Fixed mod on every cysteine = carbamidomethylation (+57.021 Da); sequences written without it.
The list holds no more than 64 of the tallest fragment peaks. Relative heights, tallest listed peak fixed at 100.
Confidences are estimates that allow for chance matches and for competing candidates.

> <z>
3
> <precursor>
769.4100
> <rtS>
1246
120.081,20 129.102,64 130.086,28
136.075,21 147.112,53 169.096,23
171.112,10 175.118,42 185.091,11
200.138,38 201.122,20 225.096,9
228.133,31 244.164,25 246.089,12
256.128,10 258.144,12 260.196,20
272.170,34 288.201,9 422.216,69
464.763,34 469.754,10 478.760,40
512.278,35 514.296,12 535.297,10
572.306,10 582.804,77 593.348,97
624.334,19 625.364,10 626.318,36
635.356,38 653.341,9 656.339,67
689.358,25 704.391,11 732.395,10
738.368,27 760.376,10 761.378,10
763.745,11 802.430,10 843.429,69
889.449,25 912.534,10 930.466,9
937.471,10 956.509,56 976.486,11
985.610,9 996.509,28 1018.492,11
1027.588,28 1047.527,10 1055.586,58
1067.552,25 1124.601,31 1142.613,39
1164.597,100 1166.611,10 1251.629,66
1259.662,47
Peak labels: 147.11 (y1); 512.28 (y4); 625.36 (y5); 996.51 (y8); 1067.55 (y9); 1164.60 (y10); 582.80 (y10²⁺); 1251.63 (y11); 626.32 (y11²⁺); 732.40 (y13²⁺); 843.43 (b8); 422.22 (b8²⁺); 956.51 (b9); 478.76 (b9²⁺); 1055.59 (b10); 1142.61 (b11); 129.10 (y1-H2O); 130.09 (y1-NH3); 258.14 (y2-H2O); 469.75 (b9-H2O²⁺); 1124.60 (b11-H2O); 889.45 (b17-NH3²⁺); 1027.59 (a10); 169.10 (PA internal); 171.11 (VA internal); 185.09 (SP internal); 256.13 (SPA internal)
Candidate sequences:
* RKGEVASDLVSPANQELHVEK - probable
PTMs: none
Calculated monoisotopic mass: 2305.2026 Da
Error: +2.4 ppm
Matched intensity: 56%
Bond coverage: 9 of 20
From protein: Transcription factor 20 (TCF20, Q9UGU0)
Taxon: Homo sapiens
Stretches of unproven order: R1-D8, N14-E16, H18-E20

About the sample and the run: The sample derives from Homo sapiens. Sample conditions: run type: fraction series; strain: HEK293; material: cells; dose: 1 mg peptide; fraction: 03. Digestion protease: trypsin. Ions fragmented via HCD.